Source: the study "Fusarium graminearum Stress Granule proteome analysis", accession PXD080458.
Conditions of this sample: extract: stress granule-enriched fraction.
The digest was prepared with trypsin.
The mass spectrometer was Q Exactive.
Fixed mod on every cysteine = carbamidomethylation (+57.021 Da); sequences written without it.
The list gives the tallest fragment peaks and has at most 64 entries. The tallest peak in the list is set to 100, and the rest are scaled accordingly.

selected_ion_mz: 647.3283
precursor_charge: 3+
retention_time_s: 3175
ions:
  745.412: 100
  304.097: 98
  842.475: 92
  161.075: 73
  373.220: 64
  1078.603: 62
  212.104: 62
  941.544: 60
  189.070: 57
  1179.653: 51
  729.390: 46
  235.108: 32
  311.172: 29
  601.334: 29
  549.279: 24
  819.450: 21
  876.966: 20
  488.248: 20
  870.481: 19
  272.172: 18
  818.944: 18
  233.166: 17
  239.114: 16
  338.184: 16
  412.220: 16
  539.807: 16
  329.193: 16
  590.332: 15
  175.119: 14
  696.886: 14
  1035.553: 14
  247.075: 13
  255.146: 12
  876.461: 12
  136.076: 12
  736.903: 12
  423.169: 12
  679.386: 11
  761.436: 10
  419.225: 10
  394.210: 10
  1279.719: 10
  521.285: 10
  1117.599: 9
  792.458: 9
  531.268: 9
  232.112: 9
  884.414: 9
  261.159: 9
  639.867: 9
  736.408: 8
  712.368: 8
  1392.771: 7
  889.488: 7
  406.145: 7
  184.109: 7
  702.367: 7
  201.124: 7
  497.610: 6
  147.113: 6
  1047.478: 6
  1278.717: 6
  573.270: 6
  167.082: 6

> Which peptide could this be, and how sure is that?
GMDFPNVTHVIQIDTPR (prob. 0.99)

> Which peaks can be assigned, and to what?
y13^2 (745.41), b3 (304.10), y7 (842.48), a2 (161.08), y3 (373.22), y9 (1078.60), int. PN (212.10), y8 (941.54), b2 (189.07), y10 (1179.65), y6 (729.39), int. PNV (311.17), y5 (601.33), int. PNVTH (549.28), y14^2 iso1 (819.45), y15^2 iso1 (876.97), y4 (488.25), y2 (272.17), y14^2 (818.94), int. TH (239.11), int. VTH (338.18), int. PNVT (412.22), y9^2 (539.81), y10^2 (590.33), y1 (175.12), y12^2 (696.89), int. MD (247.08), y2-NH3 (255.15), y15^2 (876.46), y13-NH3^2 (736.90), y11^2 (639.87), y13-H2O^2 (736.41), y6-NH3 (712.37), y12 (1392.77), int. PN-CO (184.11), int. VT (201.12), y11 (1278.72)

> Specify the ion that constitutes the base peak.
The annotation at m/z 745.412 is y13^2, which stands for the last 13 residues (PNVTHVIQIDTPR), charge 2+.

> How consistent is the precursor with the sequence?
The error is +0.5 ppm, given a calculated m/z of 647.3280.

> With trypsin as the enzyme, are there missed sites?
Zero.

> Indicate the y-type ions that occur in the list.
y1, y2, y3, y4, y5, y6, y7, y8, y9, y10, y11, y12, y13, y14 and y15.